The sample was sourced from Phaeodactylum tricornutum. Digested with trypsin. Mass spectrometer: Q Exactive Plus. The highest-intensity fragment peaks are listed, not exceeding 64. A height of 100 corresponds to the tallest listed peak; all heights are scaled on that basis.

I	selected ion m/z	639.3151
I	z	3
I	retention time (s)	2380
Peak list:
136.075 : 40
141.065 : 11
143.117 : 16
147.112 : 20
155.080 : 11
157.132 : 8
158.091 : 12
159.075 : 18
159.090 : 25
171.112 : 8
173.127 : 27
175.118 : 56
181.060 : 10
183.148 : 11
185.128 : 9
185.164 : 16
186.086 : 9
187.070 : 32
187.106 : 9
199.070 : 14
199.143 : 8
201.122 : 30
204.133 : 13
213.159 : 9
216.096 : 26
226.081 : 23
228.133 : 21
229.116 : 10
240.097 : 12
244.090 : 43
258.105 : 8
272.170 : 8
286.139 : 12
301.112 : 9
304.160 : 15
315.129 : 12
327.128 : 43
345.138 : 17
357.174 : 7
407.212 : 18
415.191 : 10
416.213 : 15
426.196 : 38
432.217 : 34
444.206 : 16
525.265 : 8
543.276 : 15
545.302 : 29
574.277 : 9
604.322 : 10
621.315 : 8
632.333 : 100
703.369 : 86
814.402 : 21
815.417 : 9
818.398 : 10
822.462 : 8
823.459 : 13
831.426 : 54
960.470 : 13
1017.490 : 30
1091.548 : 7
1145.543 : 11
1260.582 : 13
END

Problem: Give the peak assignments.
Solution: 175.118 = y(1) +R, 304.160 = y(2) +E, 432.217 = y(3) +Q, 545.302 = y(4) +I, 632.333 = y(5) +S, 703.369 = y(6) +A, 831.426 = y(7) +Q, 416.213 = y(7)++, 960.470 = y(8) +E, 1017.490 = y(9) +G, 1145.543 = y(11) +GA, 1260.582 = y(12) +D, 244.090 = b(2) +NE, 345.138 = b(3) +T, 444.206 = b(4) +V, 543.276 = b(5) +V, 158.091 = y(1)-NH3, 415.191 = y(3)-NH3, 814.402 = y(7)-NH3, 407.212 = y(7)-H2O++, 226.081 = b(2)-H2O, 327.128 = b(3)-H2O, 426.196 = b(4)-H2O, 525.265 = b(5)-H2O, 216.096 = a(2), 141.065 = int(AS-H2O), 159.075 = int(AS), 173.127 = int(TV-CO), 185.164 = int(VL-CO), 186.086 = int(GAG), 187.070 = int(GE), 199.143 = int(VV), 201.122 = int(TV), 213.159 = int(VL), 229.116 = int(LD), 240.097 = int(EQ-H2O), 258.105 = int(EQ), 286.139 = int(LDG), 301.112 = int(DGAG), 315.129 = int(GEQ), 357.174 = int(LDGA)

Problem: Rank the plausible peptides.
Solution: NETVVLDGAGEQASIQER 0.99

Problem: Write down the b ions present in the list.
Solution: b2, b3, b4 and b5.